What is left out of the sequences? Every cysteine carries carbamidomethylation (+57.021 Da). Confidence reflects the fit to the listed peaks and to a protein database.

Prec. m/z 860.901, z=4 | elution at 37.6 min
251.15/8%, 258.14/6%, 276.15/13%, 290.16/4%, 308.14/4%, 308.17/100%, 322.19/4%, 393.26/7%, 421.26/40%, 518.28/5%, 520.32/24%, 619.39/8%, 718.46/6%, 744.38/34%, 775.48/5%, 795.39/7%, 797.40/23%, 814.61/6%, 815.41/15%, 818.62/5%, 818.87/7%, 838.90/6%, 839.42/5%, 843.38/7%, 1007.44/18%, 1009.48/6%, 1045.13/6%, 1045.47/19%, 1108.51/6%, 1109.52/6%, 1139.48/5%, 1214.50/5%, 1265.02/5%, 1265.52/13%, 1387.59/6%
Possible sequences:
1) VAHIVVVGHTNCGGVQGCHAMCSGHAPELEEK [0.90]
Formula: C142H226N46O46S4 | Neutral mass: 3439.575 Da
Fragment ions: 251.15 is HI internal, 258.14 is y2-H2O, 276.15 is y2, 290.16 is b3-H2O, 308.17 is b3, 322.19 is AHI internal, 393.26 is a4, 421.26 is b4, 518.28 is y4, 520.32 is b5, 619.39 is b6, 718.46 is b7, 744.38 is y6, 775.48 is b8, 797.40 is y7-H2O, 815.41 is y7, 1007.44 is y28+++, 1009.48 is y9, 1045.13 is y29+++, 1045.47 is y29+++ M+1, 1214.50 is y22++, 1265.02 is y23++, 1265.52 is y23++ M+1, 1387.59 is y12

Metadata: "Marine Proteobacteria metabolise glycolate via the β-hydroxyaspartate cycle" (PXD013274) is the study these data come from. organism=Paracoccus denitrificans PD1222. Protease: trypsin. Instrument for these spectra: Q Exactive.